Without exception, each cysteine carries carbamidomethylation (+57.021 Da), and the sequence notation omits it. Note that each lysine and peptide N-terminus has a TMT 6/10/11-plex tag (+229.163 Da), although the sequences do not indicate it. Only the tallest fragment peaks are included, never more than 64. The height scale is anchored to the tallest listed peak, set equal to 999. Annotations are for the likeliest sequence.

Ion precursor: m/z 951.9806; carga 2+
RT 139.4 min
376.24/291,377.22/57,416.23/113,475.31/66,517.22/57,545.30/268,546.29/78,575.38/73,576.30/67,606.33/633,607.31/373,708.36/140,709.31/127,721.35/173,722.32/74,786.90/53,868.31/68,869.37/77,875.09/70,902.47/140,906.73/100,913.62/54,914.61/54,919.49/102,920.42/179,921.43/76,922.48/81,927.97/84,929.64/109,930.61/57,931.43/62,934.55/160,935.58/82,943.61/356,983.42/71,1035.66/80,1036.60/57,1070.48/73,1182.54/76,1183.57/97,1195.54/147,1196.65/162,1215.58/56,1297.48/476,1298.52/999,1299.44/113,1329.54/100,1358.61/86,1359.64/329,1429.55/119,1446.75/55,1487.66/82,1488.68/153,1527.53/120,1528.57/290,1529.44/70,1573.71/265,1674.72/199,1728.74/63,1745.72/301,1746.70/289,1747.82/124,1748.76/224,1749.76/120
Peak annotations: y1 +K = 376.24, y2 +V = 475.31, y3 +M = 606.33, y4 +D = 721.35, y7 +NSL = 1035.66, y8 +C = 1195.54, y9 +Y = 1358.61, y10 +E = 1487.66, b1 +W = 416.23, b2 +E = 545.30, b3 +Y = 708.36, b4 +C = 868.31, b7 +NSL = 1182.54, b8 +D = 1297.48, b10 +MV = 1527.53, a2 = 517.22, y1 isotope = 377.22, b2 isotope = 546.29, y4 isotope = 722.32, y7 isotope = 1036.60
Peptide candidates: {"WEYCNSLDMVK": 0.99}
Elemental formula: C79[13C]8H133N17[15N]2O24S2; Calculated monoisotopic mass: 1901.9421 Da; Backbone bonds with an ion: 8 of 10; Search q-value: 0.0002; From protein: TBC1 domain family member 2B (TBC1D2B, Q9UPU7); Location: 139-149; Species: Homo sapiens; Measured neutral mass: 1901.947 Da; Stretches of unproven order: N5-L7

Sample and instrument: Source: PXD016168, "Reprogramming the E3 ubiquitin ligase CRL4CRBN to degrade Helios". Derived from Homo sapiens. Sample conditions: run type: fraction series; strain: Jurkat; material: cells; health: T-cell acute lymphoblastic leukemia cell line; time: 4 hours; tmt channels: vehicle (DMSO) x3, ALV1 1 µM, ALV2 1 µM; fraction: 1. The digest was prepared with trypsin. Acquisition details: instrument Orbitrap Fusion Lumos, fragmentation CID. MS2 resolution: low (0.5 m/z tolerance).